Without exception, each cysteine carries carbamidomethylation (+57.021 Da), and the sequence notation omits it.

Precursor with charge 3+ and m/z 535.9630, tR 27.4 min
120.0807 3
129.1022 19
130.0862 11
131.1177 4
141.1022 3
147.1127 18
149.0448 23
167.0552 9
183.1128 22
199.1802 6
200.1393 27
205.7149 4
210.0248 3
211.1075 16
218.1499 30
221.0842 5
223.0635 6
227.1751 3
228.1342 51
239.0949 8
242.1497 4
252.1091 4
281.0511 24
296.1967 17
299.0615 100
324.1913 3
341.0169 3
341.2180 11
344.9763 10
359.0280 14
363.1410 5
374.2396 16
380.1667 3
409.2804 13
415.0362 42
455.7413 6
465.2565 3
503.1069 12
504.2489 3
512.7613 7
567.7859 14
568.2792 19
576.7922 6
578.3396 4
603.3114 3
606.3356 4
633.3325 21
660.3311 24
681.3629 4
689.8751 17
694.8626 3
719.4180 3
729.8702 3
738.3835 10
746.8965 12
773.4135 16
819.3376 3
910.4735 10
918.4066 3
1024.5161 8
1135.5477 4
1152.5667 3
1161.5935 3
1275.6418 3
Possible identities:
- LNLLQNHLGNDGVAK, probability 99%
Mods: none | Share of listed intensity explained: 54% | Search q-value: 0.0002 | Source protein: NACHT, LRR and PYD domains-containing protein 11 (NLRP11, P59045) | Position in protein: 922-936 | Organism: Homo sapiens | Neutral mass: 1604.867 Da | Residues whose order the peaks leave open: N10-D11, G12-V13
What each peak is:
129.1022 → y_1-18
130.0862 → y_1-17
147.1127 → y_1
199.1802 → internal-LL-28
200.1393 → a_2
211.1075 → b_2-17
218.1499 → y_2
227.1751 → internal-LL
228.1342 → b_2
242.1497 → internal-LQ
252.1091 → internal-NH
324.1913 → b_3-17
341.2180 → b_3
374.2396 → y_4
380.1667 → internal-QNH
455.7413 → y_9(2+)
504.2489 → y_10-17(2+)
512.7613 → y_10(2+)
567.7859 → y_11-18(2+)
568.2792 → y_11-17(2+)
576.7922 → y_11(2+)
603.3114 → y_6
633.3325 → y_12(2+)
660.3311 → y_7
681.3629 → y_13-17(2+)
689.8751 → y_13(2+)
694.8626 → b_13(2+)
738.3835 → y_14-17(2+)
746.8965 → y_14(2+)
773.4135 → y_8
910.4735 → y_9
1024.5161 → y_10
1135.5477 → y_11-17
1152.5667 → y_11

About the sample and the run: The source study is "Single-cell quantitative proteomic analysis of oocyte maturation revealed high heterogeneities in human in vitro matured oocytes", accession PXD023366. The sample originates from Homo sapiens. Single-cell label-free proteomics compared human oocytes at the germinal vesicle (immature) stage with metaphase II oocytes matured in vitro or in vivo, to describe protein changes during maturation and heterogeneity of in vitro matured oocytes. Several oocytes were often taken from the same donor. Conditions of this sample: material: oocyte (single cell); time: metaphase II; treatment: in vitro maturation. enzyme=trypsin. How were the spectra acquired? On Q Exactive HF, using HCD.